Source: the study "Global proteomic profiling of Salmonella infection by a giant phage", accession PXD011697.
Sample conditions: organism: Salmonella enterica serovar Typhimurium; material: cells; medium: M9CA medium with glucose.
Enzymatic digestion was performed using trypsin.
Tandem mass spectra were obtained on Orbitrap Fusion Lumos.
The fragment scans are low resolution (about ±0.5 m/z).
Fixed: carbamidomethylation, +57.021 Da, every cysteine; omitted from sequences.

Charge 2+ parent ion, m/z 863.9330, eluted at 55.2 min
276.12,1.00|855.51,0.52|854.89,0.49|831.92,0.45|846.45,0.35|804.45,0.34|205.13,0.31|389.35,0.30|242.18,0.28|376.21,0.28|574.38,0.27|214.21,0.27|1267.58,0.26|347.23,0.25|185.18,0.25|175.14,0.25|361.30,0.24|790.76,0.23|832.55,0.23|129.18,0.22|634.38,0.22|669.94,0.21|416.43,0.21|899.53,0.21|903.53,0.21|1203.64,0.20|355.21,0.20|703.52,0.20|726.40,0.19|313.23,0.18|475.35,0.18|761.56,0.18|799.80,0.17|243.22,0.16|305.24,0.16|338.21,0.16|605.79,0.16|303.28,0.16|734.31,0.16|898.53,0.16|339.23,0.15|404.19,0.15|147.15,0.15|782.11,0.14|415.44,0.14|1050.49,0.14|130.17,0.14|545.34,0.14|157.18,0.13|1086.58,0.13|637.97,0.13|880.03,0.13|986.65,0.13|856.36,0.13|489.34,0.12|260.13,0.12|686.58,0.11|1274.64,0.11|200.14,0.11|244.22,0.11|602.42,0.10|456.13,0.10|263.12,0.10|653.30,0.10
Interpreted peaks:
157.18  y1-H2O
175.14  y1
205.13  b2
276.12  b3
303.28  y2
361.30  a4
389.35  b4
416.43  y3
489.34  a6
574.38  y5
605.79  y10 2+
634.38  y11 2+
669.94  y12 2+
703.52  y6
726.40  y13 2+
804.45  y7
854.89  precursor-H2O 2+
903.53  y8
1050.49  y9
1267.58  y11
Matches:
1. FGAIAGCM(ox)VTEGTIKR [99%]
Calculated monoisotopic mass: 1725.8542 Da
Precursor error: -1.6 ppm
Bond coverage: 13 of 15
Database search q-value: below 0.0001
Neutral mass: 1725.851 Da
Residues the ladder does not order: F1-G2, G12-T13